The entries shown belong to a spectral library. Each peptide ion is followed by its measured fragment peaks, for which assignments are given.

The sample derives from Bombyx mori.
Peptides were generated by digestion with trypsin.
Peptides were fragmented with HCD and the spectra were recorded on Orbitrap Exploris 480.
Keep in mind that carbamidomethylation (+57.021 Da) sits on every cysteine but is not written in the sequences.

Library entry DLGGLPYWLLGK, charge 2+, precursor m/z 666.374
```
	141.103 : 0.071
	147.114 : 0.158 <y1+>
	159.093 : 0.104 <imm. W>
	169.098 : 0.059
	171.113 : 0.066 <int. LG>
	175.088 : 0.044
	175.120 : 0.160
	183.114 : 0.055
	183.150 : 0.102 <int. LP-CO>
	199.181 : 0.044
	200.140 : 0.051
	201.124 : 1.000 <a2+>
	204.135 : 0.101 <y2+>
	207.114 : 0.072
	211.145 : 0.126 <int. LP>
	215.140 : 0.044
	228.135 : 0.068 <int. LGG>
	228.277 : 0.055
	229.119 : 0.227 <b2+>
	233.129 : 0.056 <int. PY-CO>
	251.151 : 0.042
	256.130 : 0.114
	261.123 : 0.116 <int. PY>
	267.149 : 0.108
	268.167 : 0.044 <int. GLP>
	269.187 : 0.102
	286.142 : 0.096 <b3+>
	296.199 : 0.045
	297.182 : 0.054
	315.167 : 0.096 <a4+>
	317.219 : 0.103 <y3+>
	343.161 : 0.300 <b4+>
	395.267 : 0.051
	410.239 : 0.054
	428.251 : 0.123
	430.303 : 0.114 <y4+>
	438.753 : 0.054 <y7++>
	447.201 : 0.223 <int. PYW>
	458.264 : 0.048
	471.256 : 0.041
	520.268 : 0.049
	532.296 : 0.056
	546.788 : 0.042
	560.291 : 0.201 <int. LPYW>
	597.790 : 0.070
	616.381 : 0.102 <y5+>
	654.334 : 0.088
	673.374 : 0.082 <int. PYWLL>
	674.351 : 0.049
	684.337 : 0.049
	691.341 : 0.057
	784.385 : 0.058
	787.419 : 0.093
	796.418 : 0.046
	797.361 : 0.090
	876.500 : 0.518 <y7+>
	891.488 : 0.056
	910.451 : 0.106
	941.498 : 0.061
	1029.509 : 0.062
	1038.582 : 0.101
	1057.522 : 0.157
	1103.630 : 0.161 <y10+>
	1245.728 : 0.057
```
Match probability: 99%

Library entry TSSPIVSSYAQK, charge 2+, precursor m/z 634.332
```
	136.076 : 0.103 <imm. Y>
	143.082 : 0.076
	147.113 : 0.181 <y1+>
	157.062 : 0.034
	157.097 : 0.136 <int. SP-CO>
	161.092 : 0.195 <a2+>
	167.081 : 0.045 <int. SP-H2O>
	171.077 : 0.390 <b2-H2O+>
	175.120 : 0.091
	183.150 : 0.542 <int. PI-CO>
	185.093 : 0.147 <int. SP>
	185.165 : 0.031
	189.088 : 0.131 <b2+>
	199.108 : 0.048
	211.145 : 0.333 <int. PI>
	227.103 : 0.059
	230.114 : 0.031
	240.101 : 0.036
	240.135 : 0.031
	244.130 : 0.126
	257.161 : 0.062 <y2-H2O+>
	258.109 : 0.200 <b3-H2O+>
	258.145 : 0.110 <y2-NH3+>
	261.159 : 0.028
	275.172 : 0.115 <y2+>
	280.166 : 0.168 <int. SPI-H2O>
	298.177 : 0.140 <int. SPI>
	310.214 : 0.100 <int. PIV>
	318.182 : 0.031
	320.125 : 0.043 <int. SSY-H2O>
	338.137 : 0.045 <int. SSY>
	346.210 : 0.134 <y3+>
	350.176 : 0.034
	355.162 : 0.034 <b4-H2O+>
	373.172 : 0.029 <b4+>
	374.243 : 0.033
	397.248 : 0.082 <int. SPIV>
	409.168 : 0.067
	466.267 : 0.030
	484.279 : 0.038 <int. PIVSS>
	486.257 : 0.031 <b5+>
	496.776 : 0.307 <y9++>
	509.275 : 0.089 <y4+>
	531.286 : 0.105 <y10-H2O++>
	537.226 : 0.032
	540.295 : 0.040 <y10++>
	596.305 : 0.162 <y5+>
	616.331 : 0.032
	625.805 : 0.032
	647.338 : 0.033 <int. PIVSSY>
	666.299 : 0.036
	683.338 : 0.682 <y6+>
	764.393 : 0.034 <y7-H2O+>
	765.379 : 0.045 <y7-NH3+>
	782.407 : 1.000 <y7+>
	787.395 : 0.031
	895.491 : 0.328 <y8+>
	905.490 : 0.037
	910.407 : 0.040
	912.419 : 0.032
	992.544 : 0.446 <y9+>
	1023.492 : 0.044
	1079.577 : 0.129 <y10+>
	1140.514 : 0.045
```
Match probability: 99%